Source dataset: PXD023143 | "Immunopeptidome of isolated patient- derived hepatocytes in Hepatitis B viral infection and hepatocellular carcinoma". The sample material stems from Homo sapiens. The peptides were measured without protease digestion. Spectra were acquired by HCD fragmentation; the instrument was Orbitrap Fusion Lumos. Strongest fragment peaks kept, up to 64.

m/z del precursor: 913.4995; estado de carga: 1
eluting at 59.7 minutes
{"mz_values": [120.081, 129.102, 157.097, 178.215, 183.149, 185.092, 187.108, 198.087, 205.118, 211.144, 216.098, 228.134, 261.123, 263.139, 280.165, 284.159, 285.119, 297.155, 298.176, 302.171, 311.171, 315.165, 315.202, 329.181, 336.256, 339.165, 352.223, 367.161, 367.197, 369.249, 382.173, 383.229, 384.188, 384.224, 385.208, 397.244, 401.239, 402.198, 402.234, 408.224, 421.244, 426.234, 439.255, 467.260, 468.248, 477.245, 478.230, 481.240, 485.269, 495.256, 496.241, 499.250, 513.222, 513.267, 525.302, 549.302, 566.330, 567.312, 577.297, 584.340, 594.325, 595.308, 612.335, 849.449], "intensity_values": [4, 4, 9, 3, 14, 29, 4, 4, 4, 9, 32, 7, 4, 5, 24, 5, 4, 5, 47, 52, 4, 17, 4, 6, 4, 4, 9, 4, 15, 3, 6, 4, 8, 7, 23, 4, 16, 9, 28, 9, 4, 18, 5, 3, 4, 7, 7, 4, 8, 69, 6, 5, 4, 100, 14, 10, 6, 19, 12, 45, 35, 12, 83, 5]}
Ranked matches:
1. SPISQVPSV - confident, 99%
PTMs: none; Theoretical neutral mass: 912.4916 Da; Precursor error: +0.6 ppm; From protein: Zinc finger FYVE domain-containing protein 16 (ZFYVE16, Q7Z3T8); Protein's organism: Homo sapiens; Measured neutral mass: 912.492 Da; Order taken from the database: S1-P2, S8-V9
Fragment ions:
b_5	513.267
b_6	612.335
b_5-H2O	495.256
y_3	302.171
b_3	298.176
a_6	584.340
b_6-H2O	594.325
SQ internal	216.098
b_2	185.092
b_4	385.208
PISQ internal	426.234
SQV internal	315.165
y_4	401.239
b_4-H2O	367.197
PI-CO internal	183.149
PISQV internal	525.302
b_6-NH3	595.308
a_2	157.097
PI internal	211.144
a_5	485.269
QV internal	228.134
b_5-NH3	496.241
ISQ internal	329.181
SQV-H2O internal	297.155
y_3-H2O	284.159
y_2-H2O	187.108
y_2	205.118
ISQ-H2O internal	311.171
y_4-H2O	383.229
SQ-H2O internal	198.087